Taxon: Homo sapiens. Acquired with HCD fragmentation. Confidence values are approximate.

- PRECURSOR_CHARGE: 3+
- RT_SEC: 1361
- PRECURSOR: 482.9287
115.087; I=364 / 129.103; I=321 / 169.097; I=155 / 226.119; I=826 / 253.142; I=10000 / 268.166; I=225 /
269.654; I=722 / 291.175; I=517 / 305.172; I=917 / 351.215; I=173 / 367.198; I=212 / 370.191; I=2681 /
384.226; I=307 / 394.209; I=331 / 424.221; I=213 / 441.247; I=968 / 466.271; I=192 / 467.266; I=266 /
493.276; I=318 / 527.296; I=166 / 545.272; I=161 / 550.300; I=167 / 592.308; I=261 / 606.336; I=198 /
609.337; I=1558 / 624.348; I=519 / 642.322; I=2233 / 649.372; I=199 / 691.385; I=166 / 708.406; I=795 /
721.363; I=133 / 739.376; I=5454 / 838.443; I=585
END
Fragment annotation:
739.38  y7+
370.19  y7++
642.32  y6+
609.34  b6+
441.25  b4+
305.17  b6++
226.12  internal PQ
708.41  b7+
269.65  b5++
838.44  y8+
394.21  internal PQPA
493.28  internal PQPAV
592.31  b6-NH3+
268.17  internal PAV
424.22  b4-NH3+
606.34  internal PPRPSA
351.22  internal PPR
691.39  b7-NH3+
545.27  y5+
169.10  internal PA
721.36  y7-H2O+
Call: SKPQPAVPPRPSAD
Posterior probability: 90%
Also possible: none close
Calculated mass: 1445.7627 Da; Mass error: +1.1 ppm; Backbone bonds with an ion: 6 of 13; Measured neutral mass: 1445.764 Da; Residues the ladder does not order: S1-Q4, R10-D14